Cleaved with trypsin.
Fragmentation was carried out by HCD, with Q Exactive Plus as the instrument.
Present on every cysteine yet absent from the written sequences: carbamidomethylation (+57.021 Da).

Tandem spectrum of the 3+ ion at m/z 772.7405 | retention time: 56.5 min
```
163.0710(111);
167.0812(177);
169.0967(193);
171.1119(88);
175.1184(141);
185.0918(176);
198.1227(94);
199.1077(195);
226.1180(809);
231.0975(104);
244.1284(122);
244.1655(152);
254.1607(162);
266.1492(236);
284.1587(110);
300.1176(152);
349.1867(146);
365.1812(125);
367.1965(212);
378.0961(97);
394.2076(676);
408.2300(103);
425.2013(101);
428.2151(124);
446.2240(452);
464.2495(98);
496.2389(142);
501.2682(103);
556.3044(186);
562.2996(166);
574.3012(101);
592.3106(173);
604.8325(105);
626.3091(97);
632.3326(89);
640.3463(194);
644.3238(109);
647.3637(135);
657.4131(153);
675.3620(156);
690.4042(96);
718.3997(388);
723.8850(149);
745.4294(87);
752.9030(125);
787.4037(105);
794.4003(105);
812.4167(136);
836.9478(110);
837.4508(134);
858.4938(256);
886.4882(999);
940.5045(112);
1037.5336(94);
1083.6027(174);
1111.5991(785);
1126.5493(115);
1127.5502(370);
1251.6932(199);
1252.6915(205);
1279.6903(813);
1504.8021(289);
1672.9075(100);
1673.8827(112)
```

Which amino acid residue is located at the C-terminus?
S, serine.

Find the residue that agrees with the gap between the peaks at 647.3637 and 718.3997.
The residue matching the gap of 71.0360 is alanine (A), residue mass 71.0371.

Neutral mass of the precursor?
The expression (m/z − 1.00728) × 3 evaluates to 2315.200 Da.

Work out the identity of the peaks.
y2 +GS 163.0710
y5 +PSV 446.2240
y7 +PT 644.3238
y9 +PA 812.4167
y11 +PQ 1037.5336
b2 +RP 254.1607
b6 647.3637
b7 +A 718.3997
b8++ +P 408.2300
b9 +A 886.4882
b11 +PQ 1111.5991
b11++ 556.3044
b12++ +P 604.8325
b13 +A 1279.6903
b13++ 640.3463
b15 +PQ 1504.8021
b15++ 752.9030
b17 +PA 1672.9075
b17++ 836.9478
y3-H2O 244.1284
y5-H2O 428.2151
y7-H2O 626.3091
y9-H2O 794.4003
a7 690.4042
a9 858.4938
a11 1083.6027
a13 1251.6932
internal-PS-H2O 167.0812
internal-PA 169.0967
internal-PT-CO 171.1119
internal-PS 185.0918
internal-PQ-CO 198.1227
internal-PT 199.1077
internal-PQ 226.1180
internal-PPA 266.1492
internal-PSV 284.1587
internal-PAPT 367.1965
internal-PPAQ 394.2076
internal-PAPTP 464.2495
internal-PPPAQA 562.2996
internal-PQPAPT 592.3106
b17++ isotope 837.4508
a13 isotope 1252.6915

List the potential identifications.
1. RPPPAQAPAPQPAPQPAPTPSVGS: confident